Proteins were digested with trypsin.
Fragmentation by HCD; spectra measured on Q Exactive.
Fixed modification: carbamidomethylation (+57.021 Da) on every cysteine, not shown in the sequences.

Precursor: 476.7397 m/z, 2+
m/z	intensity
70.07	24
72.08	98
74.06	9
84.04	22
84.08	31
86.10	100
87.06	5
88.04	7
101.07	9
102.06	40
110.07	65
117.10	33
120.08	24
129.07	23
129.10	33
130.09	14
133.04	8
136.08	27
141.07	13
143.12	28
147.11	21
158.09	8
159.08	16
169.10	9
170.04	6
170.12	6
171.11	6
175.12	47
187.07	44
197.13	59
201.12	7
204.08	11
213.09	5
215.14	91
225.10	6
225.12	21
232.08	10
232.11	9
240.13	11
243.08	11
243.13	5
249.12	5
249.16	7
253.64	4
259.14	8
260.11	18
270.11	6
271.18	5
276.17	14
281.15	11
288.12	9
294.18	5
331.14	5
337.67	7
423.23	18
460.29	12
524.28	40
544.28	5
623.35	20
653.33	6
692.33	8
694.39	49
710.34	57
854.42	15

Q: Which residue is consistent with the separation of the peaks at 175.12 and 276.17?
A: The interval measures 101.05 and matches threonine (T), residue mass 101.05.

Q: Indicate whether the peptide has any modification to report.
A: Negative.

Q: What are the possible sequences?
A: EIGETFTR
Confidence: 99%

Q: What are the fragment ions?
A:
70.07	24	n/a
72.08	98	n/a
74.06	9	imm(T)
84.04	22	imm(E-H2O)
84.08	31	n/a
86.10	100	imm(L/I)
87.06	5	n/a
88.04	7	n/a
101.07	9	n/a
102.06	40	a1
110.07	65	n/a
117.10	33	n/a
120.08	24	imm(F)
129.07	23	n/a
129.10	33	n/a
130.09	14	n/a
133.04	8	n/a
136.08	27	n/a
141.07	13	n/a
143.12	28	n/a
147.11	21	n/a
158.09	8	y1-NH3
159.08	16	n/a
169.10	9	n/a
170.04	6	n/a
170.12	6	n/a
171.11	6	n/a
175.12	47	y1
187.07	44	n/a
197.13	59	n/a
201.12	7	n/a
204.08	11	n/a
213.09	5	n/a
215.14	91	a2
225.10	6	n/a
225.12	21	b2-H2O
232.08	10	n/a
232.11	9	n/a
240.13	11	n/a
243.08	11	n/a
243.13	5	b2
249.12	5	n/a
249.16	7	n/a
253.64	4	y4-H2O++
259.14	8	y2-NH3
260.11	18	n/a
270.11	6	internal GET-H2O
271.18	5	n/a
276.17	14	y2
281.15	11	n/a
288.12	9	internal GET
294.18	5	n/a
331.14	5	n/a
337.67	7	n/a
423.23	18	y3
460.29	12	n/a
524.28	40	y4
544.28	5	n/a
623.35	20	n/a
653.33	6	y5
692.33	8	y6-H2O
694.39	49	n/a
710.34	57	y6
854.42	15	n/a

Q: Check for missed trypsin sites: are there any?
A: No missed sites.